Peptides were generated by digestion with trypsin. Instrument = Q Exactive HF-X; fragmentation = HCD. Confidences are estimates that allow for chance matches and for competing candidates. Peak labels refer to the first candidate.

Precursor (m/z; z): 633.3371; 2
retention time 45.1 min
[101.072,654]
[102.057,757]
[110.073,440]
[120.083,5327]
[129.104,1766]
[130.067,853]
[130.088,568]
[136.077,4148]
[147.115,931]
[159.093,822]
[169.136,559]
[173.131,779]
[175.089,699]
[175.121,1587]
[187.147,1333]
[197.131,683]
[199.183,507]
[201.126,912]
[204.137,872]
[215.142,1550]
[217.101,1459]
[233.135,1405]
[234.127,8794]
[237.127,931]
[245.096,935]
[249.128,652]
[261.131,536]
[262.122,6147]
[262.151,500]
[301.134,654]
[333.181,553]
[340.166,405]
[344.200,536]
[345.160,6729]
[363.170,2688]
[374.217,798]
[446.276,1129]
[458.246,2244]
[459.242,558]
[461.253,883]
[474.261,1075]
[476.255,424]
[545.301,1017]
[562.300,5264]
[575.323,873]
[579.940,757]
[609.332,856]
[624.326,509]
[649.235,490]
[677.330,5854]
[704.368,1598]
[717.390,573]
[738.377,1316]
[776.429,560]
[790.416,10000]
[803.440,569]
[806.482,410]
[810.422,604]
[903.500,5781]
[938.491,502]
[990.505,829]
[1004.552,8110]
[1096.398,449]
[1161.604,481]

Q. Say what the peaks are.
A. 175.12 -> y1 +R | 374.22 -> y3 +AQ | 461.25 -> y4 +S | 562.30 -> y5 +T | 677.33 -> y6 +D | 790.42 -> y7 +I | 903.50 -> y8 +I | 1004.55 -> y9 +T | 262.12 -> b2 +NF | 363.17 -> b3 +T | 476.26 -> b4 +I | 704.37 -> b6 +ID | 245.10 -> b2-NH3 | 345.16 -> b3-H2O | 458.25 -> b4-H2O | 234.13 -> a2 | 624.33 -> prec-H2O++ | 187.15 -> internal TI-CO | 197.13 -> internal TI-H2O | 215.14 -> internal TI | 249.13 -> internal FT | 101.07 -> imm. Q | 120.08 -> imm. F

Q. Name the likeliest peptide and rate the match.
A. NFTIIDTSAQR 99%

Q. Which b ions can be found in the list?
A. b2, b3, b4 and b6.

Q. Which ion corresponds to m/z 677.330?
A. m/z: 677.330 | Ion: y6 | Description: the last 6 residues (DTSAQR), charge 1+